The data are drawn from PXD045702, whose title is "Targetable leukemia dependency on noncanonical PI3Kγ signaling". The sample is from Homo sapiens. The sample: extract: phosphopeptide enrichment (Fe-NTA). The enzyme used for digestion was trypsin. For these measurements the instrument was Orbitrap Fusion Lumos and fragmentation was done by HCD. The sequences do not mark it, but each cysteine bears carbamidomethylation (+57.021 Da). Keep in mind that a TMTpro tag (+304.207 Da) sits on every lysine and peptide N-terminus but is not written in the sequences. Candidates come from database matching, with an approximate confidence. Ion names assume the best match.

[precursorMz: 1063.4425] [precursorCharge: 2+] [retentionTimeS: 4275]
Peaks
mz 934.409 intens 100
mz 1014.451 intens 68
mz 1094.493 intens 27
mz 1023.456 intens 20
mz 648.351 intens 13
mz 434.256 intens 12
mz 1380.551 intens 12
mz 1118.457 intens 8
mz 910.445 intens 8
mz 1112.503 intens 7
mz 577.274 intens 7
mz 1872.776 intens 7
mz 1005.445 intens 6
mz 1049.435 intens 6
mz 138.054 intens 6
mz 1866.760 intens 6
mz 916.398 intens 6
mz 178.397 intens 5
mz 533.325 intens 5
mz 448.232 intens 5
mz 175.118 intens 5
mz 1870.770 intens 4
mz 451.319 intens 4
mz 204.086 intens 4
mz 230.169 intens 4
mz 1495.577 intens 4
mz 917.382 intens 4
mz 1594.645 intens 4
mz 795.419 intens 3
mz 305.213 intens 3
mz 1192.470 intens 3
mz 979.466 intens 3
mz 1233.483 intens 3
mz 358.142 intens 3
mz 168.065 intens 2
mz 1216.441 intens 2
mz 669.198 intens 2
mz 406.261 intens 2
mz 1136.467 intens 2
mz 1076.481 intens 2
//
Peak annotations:
- y1+, 175.12
- y3+, 448.23
- y4+, 577.27
- y7+, 934.41
- y8+, 1049.44
- y9+, 1216.44
- b1+, 434.26
- b2+, 533.33
- b3+, 648.35
- b4+, 795.42
- b5+, 910.45
- b7+, 1192.47
- y7-H2O+, 916.40
- y7-NH3+, 917.38
- y9-H3PO4+, 1118.46
- y10-H3PO4+, 1233.48
- y11-H3PO4+, 1380.55
- y12-H3PO4+, 1495.58
- y13-H3PO4+, 1594.65
- b6-H3PO4+, 979.47
- b7-H3PO4+, 1094.49
- a1+, 406.26
- p-H3PO4++, 1014.45
- internal PME, 358.14
- cleaved tag, 305.21
Proposed peptides:
#1 EVDFDS[+79.9663]DPMEECLR (almost certain, 99%)
Molecular formula: C79[13C]7H134N19[15N]2O35PS2
Theoretical neutral mass: 2124.8706 Da
Error: -0.1 ppm
Backbone bonds with an ion: 10 of 13
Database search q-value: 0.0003
Measured neutral mass: 2124.870 Da
Order not shown by the fragments: P8-E10, C12-L13